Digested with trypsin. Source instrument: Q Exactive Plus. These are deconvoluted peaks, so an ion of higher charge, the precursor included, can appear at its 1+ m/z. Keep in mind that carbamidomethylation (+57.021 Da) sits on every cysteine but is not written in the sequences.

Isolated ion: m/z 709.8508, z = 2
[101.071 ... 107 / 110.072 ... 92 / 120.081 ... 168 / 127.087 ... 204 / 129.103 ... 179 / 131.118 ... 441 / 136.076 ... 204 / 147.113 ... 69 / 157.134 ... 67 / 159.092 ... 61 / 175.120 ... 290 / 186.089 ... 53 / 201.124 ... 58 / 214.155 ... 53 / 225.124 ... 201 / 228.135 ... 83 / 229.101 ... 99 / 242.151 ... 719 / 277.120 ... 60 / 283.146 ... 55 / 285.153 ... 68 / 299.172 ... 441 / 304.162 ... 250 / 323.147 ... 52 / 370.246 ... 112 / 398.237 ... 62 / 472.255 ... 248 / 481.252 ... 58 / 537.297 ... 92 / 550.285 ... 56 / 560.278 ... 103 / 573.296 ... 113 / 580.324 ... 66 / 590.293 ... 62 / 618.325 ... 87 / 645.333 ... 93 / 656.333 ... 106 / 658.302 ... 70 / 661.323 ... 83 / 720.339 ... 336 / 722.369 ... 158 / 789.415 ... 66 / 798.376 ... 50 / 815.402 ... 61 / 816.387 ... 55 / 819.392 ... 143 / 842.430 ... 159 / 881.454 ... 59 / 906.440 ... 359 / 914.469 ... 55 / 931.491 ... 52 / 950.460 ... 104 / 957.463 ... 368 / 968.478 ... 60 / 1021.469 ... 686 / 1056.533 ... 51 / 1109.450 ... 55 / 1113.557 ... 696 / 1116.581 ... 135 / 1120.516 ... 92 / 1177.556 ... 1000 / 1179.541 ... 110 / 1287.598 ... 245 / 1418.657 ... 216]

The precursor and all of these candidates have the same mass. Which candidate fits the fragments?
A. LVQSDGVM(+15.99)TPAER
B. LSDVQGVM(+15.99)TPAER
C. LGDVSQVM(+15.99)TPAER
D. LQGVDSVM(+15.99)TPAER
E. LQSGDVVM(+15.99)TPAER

Best fit: D
Matched ions (b and y): 6 for A, 7 for B, 6 for C, 13 for D and 8 for E.

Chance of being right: 0.99
Matched peaks: 101.071 immonium Q; 175.120 y1; 186.089 internal QG; 214.155 a2; 225.124 b2-17; 242.151 b2; 299.172 b3; 304.162 y2; 370.246 a4; 398.237 b4; 472.255 y4; 573.296 y5; 720.339 y6; 819.392 y7; 906.440 y8; 957.463 y9-64; 1021.469 y9; 1056.533 y10-64; 1113.557 y11-64; 1120.516 y10; 1177.556 y11; 1287.598 y12-18